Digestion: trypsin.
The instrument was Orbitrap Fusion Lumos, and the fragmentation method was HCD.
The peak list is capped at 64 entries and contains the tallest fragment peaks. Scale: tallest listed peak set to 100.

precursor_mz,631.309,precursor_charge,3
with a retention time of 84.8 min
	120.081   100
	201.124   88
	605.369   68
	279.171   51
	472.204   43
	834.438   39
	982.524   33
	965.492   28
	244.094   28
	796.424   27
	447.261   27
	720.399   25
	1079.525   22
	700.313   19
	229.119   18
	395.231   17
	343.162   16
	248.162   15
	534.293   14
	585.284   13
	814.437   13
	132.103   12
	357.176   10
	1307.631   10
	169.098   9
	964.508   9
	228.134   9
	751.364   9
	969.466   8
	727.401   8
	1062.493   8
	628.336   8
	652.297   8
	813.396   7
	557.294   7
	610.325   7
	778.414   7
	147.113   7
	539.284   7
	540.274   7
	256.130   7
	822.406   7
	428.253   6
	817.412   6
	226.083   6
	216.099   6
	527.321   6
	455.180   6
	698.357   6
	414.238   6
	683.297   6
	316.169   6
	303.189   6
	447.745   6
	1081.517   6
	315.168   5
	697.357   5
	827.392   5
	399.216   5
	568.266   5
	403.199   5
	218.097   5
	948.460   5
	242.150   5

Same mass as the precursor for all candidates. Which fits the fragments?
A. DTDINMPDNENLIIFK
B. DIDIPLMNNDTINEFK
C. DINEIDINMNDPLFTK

C
Matched b and y ions by option: 1 for A, 2 for B and 16 for C.

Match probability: 99%
Peak identities: 120.081: F immonium; 147.113: y1; 201.124: a2; 216.099: int NE-CO; 226.083: int NE-H2O; 228.134: int IN; 229.119: b2; 244.094: int NE; 248.162: y2; 303.189: y5^2; 315.168: a3; 343.162: b3; 357.176: int INE; 395.231: y3; 455.180: b4-NH3; 472.204: b4; 557.294: a5; 568.266: b5-NH3; 585.284: b5; 605.369: y5; 683.297: b6-NH3; 700.313: b6; 720.399: y6; 813.396: b7; 817.412: y7-NH3; 834.438: y7; 948.460: y8-NH3; 965.492: y8; 1062.493: y9-NH3; 1079.525: y9; 1307.631: y11